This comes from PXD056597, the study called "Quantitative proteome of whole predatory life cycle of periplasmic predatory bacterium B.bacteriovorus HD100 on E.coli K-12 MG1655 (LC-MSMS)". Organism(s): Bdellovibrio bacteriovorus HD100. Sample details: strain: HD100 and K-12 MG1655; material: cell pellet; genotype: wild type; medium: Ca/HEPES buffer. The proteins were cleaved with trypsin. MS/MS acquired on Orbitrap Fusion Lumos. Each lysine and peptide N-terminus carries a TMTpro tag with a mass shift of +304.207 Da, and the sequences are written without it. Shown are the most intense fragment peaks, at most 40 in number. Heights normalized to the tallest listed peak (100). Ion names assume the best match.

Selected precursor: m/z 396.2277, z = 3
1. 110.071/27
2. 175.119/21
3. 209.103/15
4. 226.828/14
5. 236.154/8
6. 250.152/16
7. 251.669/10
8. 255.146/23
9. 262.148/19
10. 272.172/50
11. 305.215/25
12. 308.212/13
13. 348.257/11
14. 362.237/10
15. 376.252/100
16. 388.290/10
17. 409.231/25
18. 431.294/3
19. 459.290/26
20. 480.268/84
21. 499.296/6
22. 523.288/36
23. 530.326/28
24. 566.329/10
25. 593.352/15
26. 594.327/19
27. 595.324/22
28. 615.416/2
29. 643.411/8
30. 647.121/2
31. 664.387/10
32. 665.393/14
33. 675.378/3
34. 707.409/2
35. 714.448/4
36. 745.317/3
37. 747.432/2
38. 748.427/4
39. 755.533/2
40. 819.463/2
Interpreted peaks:
ion	m/z
y1	175.119
y2	272.172
y3	409.231
y4	480.268
y5	593.352
y6	664.387
b1	376.252
b2	523.288
b3	594.327
b4	707.409
y2-NH3	255.146
y7-CH4SO	747.432
b2-CH4SO	459.290
b3-CH4SO	530.326
b4-CH4SO	643.411
b5-CH4SO	714.448
a1	348.257
a3	566.329
int AH	209.103
imm(H)	110.071
cleaved tag	305.215
Call: AM(+15.99)AIAHPR (confidence 0.50); else AM(+15.99)ALAHPR (confidence 0.50)
I/L variants: identical fragment masses.